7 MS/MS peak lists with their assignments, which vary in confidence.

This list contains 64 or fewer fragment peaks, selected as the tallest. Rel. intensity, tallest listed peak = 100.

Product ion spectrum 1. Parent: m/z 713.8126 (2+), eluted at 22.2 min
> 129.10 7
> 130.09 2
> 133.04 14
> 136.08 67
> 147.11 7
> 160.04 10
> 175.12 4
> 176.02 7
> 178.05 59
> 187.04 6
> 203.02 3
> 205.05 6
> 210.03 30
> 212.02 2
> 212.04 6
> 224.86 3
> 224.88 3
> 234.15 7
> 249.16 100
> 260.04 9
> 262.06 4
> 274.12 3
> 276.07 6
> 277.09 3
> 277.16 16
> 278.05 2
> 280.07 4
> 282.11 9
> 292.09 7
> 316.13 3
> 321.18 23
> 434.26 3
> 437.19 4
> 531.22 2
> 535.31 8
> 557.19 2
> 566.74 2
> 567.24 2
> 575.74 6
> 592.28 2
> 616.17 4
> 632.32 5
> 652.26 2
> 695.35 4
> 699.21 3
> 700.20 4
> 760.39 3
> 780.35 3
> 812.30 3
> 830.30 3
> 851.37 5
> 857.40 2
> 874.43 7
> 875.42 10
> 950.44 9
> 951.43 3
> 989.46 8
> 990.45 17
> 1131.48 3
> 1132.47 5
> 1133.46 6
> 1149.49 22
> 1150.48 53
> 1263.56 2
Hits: {"YIC(cam)DN(-nh3)QDTISSK": 0.65, "YIC(cam)DNQ(-nh3)DTISSK": 0.10}
Localization is not certain.
Peaks accounted for, taking the likeliest candidate: 129.10 (y1-H2O) | 130.09 (y1-NH3) | 133.04 (immonium C(cam)) | 136.08 (immonium Y) | 147.11 (y1) | 234.15 (y2) | 249.16 (a2) | 274.12 (int IC(cam)) | 276.07 (int C(cam)D) | 277.16 (b2) | 321.18 (y3) | 434.26 (y4) | 437.19 (b3) | 535.31 (y5) | 566.74 (y10-H2O++) | 567.24 (y10-H2O++ 13C) | 575.74 (y10++) | 632.32 (y6-H2O) | 760.39 (y7-H2O) | 857.40 (y8-H2O) | 875.42 (y8) | 990.45 (y9) | 1132.47 (y10-H2O) | 1133.46 (y10-NH3) | 1150.48 (y10) | 1263.56 (y11)

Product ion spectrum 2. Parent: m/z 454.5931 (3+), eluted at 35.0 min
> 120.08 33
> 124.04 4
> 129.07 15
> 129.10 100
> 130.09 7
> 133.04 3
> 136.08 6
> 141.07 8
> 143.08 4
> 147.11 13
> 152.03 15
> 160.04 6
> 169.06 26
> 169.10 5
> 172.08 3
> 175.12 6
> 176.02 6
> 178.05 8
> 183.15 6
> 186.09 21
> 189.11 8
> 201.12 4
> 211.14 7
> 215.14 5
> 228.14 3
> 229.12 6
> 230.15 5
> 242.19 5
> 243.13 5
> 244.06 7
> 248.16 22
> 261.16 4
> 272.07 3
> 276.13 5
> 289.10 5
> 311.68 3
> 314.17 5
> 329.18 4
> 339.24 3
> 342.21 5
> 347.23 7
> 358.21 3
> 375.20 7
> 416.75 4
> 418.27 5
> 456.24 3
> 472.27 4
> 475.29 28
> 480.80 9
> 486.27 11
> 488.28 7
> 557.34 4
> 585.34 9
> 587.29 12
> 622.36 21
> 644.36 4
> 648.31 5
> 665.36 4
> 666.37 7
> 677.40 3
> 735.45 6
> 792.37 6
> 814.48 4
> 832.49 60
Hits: {"GQCIKPLFGAVTK": 0.99}
Molecular formula: C62H104N16O16S
Mass error: +2.8 ppm
Taxon: Homo sapiens
Peaks accounted for: 120.08 (immonium F) | 129.07 (int GA) | 129.10 (y1-H2O) | 130.09 (y1-NH3) | 147.11 (y1) | 169.06 (b2-NH3) | 183.15 (int PL-CO) | 186.09 (b2) | 201.12 (y4-NH3++) | 211.14 (int PL) | 228.14 (int GAV) | 230.15 (y2-H2O) | 242.19 (int IK) | 248.16 (y2) | 272.07 (b3-NH3) | 276.13 (int FGA) | 289.10 (b3) | 311.68 (y6++) | 314.17 (b6++) | 329.18 (int GAVT) | 339.24 (int IKP) | 347.23 (y3) | 358.21 (int PLF) | 375.20 (int FGAV) | 416.75 (y8++) | 418.27 (y4) | 475.29 (y5) | 480.80 (y9++) | 585.34 (int PLFGAV) | 622.36 (y6) | 644.36 (y12-NH3++) | 735.45 (y7) | 814.48 (y8-H2O) | 832.49 (y8)

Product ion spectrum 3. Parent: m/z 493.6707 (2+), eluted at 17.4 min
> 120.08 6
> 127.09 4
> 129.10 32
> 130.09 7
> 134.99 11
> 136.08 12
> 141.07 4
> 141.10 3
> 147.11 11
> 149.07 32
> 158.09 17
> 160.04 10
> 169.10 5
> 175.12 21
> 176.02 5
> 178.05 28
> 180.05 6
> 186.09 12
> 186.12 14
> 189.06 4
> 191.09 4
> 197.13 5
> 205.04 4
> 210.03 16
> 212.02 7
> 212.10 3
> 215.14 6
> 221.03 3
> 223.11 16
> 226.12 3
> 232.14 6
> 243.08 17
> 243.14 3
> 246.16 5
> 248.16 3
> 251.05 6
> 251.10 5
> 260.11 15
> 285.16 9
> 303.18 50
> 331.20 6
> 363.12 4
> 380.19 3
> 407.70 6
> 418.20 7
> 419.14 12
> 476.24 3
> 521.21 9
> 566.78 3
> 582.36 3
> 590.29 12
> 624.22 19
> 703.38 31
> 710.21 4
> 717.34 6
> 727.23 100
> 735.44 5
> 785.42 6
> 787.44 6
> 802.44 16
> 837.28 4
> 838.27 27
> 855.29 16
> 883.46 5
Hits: {"MQCCCDAGR": 0.99}
Molecular formula: C34H59N13O13S4
Mass error: +3.1 ppm
Taxon: Homo sapiens
Peaks accounted for: 158.09 (y1-NH3) | 175.12 (y1) | 232.14 (y2) | 243.08 (b2-NH3) | 260.11 (b2) | 303.18 (y3) | 363.12 (b3) | 418.20 (y4) | 419.14 (y8-H2O++) | 521.21 (y5) | 624.22 (y6) | 710.21 (y7-NH3) | 727.23 (y7) | 837.28 (y8-H2O) | 838.27 (y8-NH3) | 855.29 (y8)

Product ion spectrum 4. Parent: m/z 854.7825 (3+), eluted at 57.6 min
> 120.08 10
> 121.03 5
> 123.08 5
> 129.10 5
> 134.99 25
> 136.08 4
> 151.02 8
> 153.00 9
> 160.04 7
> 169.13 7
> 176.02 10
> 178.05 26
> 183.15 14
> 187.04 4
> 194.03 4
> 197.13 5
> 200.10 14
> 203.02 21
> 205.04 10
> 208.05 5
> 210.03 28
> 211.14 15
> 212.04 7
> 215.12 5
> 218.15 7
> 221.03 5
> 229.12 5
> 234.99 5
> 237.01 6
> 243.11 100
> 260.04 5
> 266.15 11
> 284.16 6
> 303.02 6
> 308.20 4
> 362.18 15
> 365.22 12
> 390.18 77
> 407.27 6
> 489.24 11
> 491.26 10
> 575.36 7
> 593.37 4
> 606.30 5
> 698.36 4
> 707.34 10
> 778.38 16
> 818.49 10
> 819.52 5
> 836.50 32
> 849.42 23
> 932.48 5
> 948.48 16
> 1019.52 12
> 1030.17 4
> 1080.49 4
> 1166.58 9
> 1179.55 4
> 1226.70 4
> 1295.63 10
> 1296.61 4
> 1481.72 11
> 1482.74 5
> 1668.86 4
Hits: {"(carb)-AQFVPLPVSVSVEFAVAATDC(cam)IAK": 0.90}
Molecular formula: C116H184N28O35S
Mass error: +2.2 ppm
Taxon: Bos taurus
Peaks accounted for: 120.08 (immonium F) | 129.10 (y1-H2O) | 169.13 (int VP-CO) | 183.15 (int PL-CO) | 197.13 (int VP) | 211.14 (int PL) | 215.12 (a2) | 218.15 (y2) | 229.12 (int VE) | 243.11 (b2) | 266.15 (int PVS-H2O) | 284.16 (int PVS) | 308.20 (int PLP) | 362.18 (a3) | 390.18 (b3) | 407.27 (int VPLP) | 489.24 (b4) | 491.26 (y4) | 593.37 (int PLPVSV) | 606.30 (y5) | 707.34 (y6) | 778.38 (y7) | 849.42 (y8) | 932.48 (y18++) | 948.48 (y9) | 1019.52 (y10) | 1166.58 (y11) | 1295.63 (y12) | 1481.72 (y14)

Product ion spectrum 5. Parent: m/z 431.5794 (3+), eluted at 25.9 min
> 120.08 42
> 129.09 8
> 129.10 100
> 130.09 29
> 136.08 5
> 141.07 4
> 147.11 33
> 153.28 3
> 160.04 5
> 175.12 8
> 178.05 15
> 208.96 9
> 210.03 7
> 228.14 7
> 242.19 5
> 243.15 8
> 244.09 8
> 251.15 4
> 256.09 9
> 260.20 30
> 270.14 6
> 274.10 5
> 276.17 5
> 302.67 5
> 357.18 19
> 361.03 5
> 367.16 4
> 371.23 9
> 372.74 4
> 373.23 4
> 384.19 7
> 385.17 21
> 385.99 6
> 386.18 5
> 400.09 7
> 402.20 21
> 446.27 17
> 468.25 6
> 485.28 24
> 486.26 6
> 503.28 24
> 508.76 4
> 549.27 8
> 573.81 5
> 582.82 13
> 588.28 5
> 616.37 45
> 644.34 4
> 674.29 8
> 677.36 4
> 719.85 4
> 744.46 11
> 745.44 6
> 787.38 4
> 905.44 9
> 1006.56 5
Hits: {"(carb)-DKYVKGLIEGK": 0.35, "KIC(cam)TRLLTC(cam)K": 0.05}
The fragments do not clearly separate these candidates.
Peaks accounted for, taking the likeliest candidate: 129.10 (y1-H2O) | 130.09 (y1-NH3) | 136.08 (immonium Y) | 147.11 (y1) | 372.74 (y7++) | 446.27 (y4) | 549.27 (b4) | 573.81 (b10++) | 616.37 (y6) | 677.36 (b5) | 744.46 (y7)

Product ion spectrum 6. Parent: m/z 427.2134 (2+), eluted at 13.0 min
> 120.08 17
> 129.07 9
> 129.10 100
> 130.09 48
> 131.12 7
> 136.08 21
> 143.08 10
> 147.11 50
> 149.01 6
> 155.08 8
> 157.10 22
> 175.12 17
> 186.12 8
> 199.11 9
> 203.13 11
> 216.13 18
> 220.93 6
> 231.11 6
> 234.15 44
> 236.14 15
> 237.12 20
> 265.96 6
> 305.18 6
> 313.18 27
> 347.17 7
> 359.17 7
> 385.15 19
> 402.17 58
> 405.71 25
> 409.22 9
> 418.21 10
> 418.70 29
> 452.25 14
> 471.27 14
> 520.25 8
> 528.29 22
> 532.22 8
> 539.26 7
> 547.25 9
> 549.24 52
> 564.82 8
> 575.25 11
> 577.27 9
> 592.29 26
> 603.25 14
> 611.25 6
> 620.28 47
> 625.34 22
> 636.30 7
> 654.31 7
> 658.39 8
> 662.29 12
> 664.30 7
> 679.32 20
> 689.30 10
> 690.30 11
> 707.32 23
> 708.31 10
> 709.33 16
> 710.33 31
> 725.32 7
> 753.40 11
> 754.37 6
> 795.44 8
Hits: {"(carb)-RSDFASK": 0.90}
Molecular formula: C35H56N12O13
Mass error: +3.8 ppm
Taxon: Bos taurus
Peaks accounted for: 120.08 (immonium F) | 129.10 (y1-H2O) | 130.09 (y1-NH3) | 147.11 (y1) | 216.13 (y2-H2O) | 234.15 (y2) | 305.18 (y3) | 385.15 (b3-NH3) | 402.17 (b3) | 418.21 (prec-H2O++) | 418.70 (prec-NH3++) | 452.25 (y4) | 532.22 (b4-NH3) | 549.24 (b4) | 592.29 (a5) | 603.25 (b5-NH3) | 620.28 (b5) | 636.30 (y6-H2O) | 654.31 (y6) | 679.32 (a6) | 689.30 (b6-H2O) | 707.32 (b6)

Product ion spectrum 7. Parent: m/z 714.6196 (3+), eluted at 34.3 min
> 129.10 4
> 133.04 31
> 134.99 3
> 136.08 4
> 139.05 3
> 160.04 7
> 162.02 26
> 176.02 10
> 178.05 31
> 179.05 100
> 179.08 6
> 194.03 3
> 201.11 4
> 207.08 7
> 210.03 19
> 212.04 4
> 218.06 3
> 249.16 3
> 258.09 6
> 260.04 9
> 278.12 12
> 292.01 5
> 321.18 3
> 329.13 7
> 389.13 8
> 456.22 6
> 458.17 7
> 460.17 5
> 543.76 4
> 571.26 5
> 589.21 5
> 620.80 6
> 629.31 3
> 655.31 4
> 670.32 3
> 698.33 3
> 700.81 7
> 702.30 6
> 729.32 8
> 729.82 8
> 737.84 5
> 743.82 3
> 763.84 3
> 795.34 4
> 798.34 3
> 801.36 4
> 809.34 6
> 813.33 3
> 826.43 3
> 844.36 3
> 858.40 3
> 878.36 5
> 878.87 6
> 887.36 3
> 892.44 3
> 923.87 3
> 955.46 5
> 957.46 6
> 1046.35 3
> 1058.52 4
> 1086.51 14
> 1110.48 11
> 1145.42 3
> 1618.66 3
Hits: {"MPC(cam)AELVREPGC(cam)GC(cam)C(cam)SVC(cam)": 0.99}
Molecular formula: C82H136N26O29S6
Mass error: +3.7 ppm
Taxon: Homo sapiens
Peaks accounted for: 133.04 (immonium C(cam)) | 179.05 (y1) | 201.11 (a2) | 278.12 (y2) | 329.13 (int PC(cam)A) | 389.13 (b3) | 458.17 (int PC(cam)AE) | 460.17 (b4) | 543.76 (b9++) | 571.26 (int PC(cam)AEL) | 589.21 (b5) | 620.80 (b11++) | 670.32 (int PC(cam)AELV) | 700.81 (b12++) | 702.30 (b6) | 729.32 (b13++) | 801.36 (b7) | 809.34 (b14++) | 923.87 (b16-H2O++) | 957.46 (b8) | 1058.52 (a9) | 1086.51 (b9)

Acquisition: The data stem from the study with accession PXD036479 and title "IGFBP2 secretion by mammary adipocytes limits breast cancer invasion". Sample organism: Homo sapiens. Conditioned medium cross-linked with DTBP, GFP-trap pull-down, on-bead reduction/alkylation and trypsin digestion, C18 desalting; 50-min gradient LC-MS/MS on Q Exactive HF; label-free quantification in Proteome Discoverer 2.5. Experimental condition: material: conditioned medium; extract: GFP-trap immunoprecipitation after DTBP cross-linking. Proteolysis: trypsin. Setup: Q Exactive HF, HCD.